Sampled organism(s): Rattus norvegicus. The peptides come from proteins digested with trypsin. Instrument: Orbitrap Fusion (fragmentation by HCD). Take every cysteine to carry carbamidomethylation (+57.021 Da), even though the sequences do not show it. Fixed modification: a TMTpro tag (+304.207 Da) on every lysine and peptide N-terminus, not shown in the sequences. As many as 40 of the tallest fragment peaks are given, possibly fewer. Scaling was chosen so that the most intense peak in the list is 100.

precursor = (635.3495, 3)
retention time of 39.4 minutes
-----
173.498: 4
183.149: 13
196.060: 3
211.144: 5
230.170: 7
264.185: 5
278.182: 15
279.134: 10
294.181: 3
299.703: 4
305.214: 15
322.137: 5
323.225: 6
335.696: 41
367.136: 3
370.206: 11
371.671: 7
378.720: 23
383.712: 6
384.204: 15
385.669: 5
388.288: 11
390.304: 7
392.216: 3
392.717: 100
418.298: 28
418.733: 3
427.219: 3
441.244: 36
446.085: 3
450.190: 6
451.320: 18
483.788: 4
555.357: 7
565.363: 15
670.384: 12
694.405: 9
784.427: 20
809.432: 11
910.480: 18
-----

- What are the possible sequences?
  1. LHDNPLTDENK	0.99

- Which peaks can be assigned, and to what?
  [(451.32, "y1"), (565.36, "y2"), (694.41, "y3"), (809.43, "y4"), (910.48, "y5"), (418.30, "b1"), (555.36, "b2"), (278.18, "b2++"), (670.38, "b3"), (335.70, "b3++"), (784.43, "b4"), (392.72, "b4++"), (441.24, "b5++"), (383.71, "b4-H2O++"), (384.20, "b4-NH3++"), (390.30, "a1"), (183.15, "int. PL-CO"), (211.14, "int. PL"), (367.14, "int. HDN"), (427.22, "int. PLTD"), (305.21, "cleaved tag")]

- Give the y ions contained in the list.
  y1, y2, y3, y4 and y5.

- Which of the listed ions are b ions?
  b1, b2, b3, b4 and b5.

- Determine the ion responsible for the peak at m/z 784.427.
  m/z 784.427: b4, the first 4 residues (LHDN), charge 1+.